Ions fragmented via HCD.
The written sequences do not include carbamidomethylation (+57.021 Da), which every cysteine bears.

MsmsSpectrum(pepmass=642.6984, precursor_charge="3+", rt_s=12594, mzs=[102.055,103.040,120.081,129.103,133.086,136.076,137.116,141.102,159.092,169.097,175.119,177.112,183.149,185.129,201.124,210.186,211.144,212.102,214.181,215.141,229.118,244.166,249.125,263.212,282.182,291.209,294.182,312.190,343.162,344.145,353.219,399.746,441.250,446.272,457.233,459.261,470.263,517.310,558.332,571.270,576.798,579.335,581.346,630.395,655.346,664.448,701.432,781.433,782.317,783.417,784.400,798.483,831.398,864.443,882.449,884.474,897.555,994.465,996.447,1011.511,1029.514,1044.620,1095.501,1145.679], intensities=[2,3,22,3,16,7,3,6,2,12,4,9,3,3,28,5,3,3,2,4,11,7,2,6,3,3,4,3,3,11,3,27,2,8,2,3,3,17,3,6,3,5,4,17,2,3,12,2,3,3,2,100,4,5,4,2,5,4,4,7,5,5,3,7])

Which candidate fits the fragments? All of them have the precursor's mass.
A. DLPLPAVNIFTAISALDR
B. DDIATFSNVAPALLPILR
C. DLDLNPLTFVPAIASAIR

Candidate C, DLDLNPLTFVPAIASAIR.

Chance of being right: 0.99
Identified fragments: y1 = 175.119; y4 = 446.272; y5 = 517.310; y6 = 630.395; y7 = 701.432; y8 = 798.483; y8 2+ = 399.746; y9 = 897.555; y10 = 1044.620; y11 = 1145.679; b2 = 229.118; b3 = 344.145; b4 = 457.233; b5 = 571.270; b8 = 882.449; b9 = 1029.514; b8-H2O = 864.443; b9-H2O = 1011.511; a2 = 201.124; internal PA-CO = 141.102; internal PA = 169.097; internal PL-CO = 183.149; internal AI = 185.129; internal PL = 211.144; internal NP = 212.102; internal LT = 215.141; internal TF = 249.125; internal PAI = 282.182; internal PLT-H2O = 294.182; internal PLT = 312.190; internal DLN = 343.162; internal PAIA = 353.219; internal PLTF = 459.261; internal PLTFV = 558.332; imm F = 120.081